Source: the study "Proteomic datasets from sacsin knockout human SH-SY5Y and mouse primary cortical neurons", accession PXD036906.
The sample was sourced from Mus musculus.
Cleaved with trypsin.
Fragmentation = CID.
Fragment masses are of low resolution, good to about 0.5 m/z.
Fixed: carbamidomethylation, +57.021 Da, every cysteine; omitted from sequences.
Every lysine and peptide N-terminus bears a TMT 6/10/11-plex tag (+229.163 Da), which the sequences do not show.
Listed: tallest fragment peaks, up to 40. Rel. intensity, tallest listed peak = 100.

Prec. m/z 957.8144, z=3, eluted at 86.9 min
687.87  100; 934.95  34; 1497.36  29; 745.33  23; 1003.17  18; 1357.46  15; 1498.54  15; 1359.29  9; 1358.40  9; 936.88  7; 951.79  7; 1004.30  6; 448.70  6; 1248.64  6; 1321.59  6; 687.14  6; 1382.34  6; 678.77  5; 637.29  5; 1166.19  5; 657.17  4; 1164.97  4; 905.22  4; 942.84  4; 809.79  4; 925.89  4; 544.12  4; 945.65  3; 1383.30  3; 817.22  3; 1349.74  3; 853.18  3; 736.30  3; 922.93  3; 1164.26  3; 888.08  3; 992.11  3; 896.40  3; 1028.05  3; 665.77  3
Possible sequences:
#1 GQELCADYSEN(+0.98)TFTEYKK	very strong
Formula: C118[13C]12H198N25[15N]3O42S; Matched intensity: 81%; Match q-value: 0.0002; Species: Bos taurus; Residues the ladder does not order: G1-E3, F13-E15, Y16-K17
What each peak is:
y3^2 448.70
b3 544.12
y6^2 637.29
b4 657.17
y7^2 687.87
y8^2 745.33
y9^2 809.79
b5 817.22
y10^2 853.18
b6 888.08
y3 896.40
y11-H2O^2 925.89
y11^2 934.95
b7 1003.17
b7 isotope 1004.30
y13^2 1028.05
y15^2 1164.26
b8 1166.19
b17^2 1248.64
y7-NH3 1357.46
y7-NH3 isotope 1358.40
b10 1382.34
b10 isotope 1383.30
b11 1497.36
b11 isotope 1498.54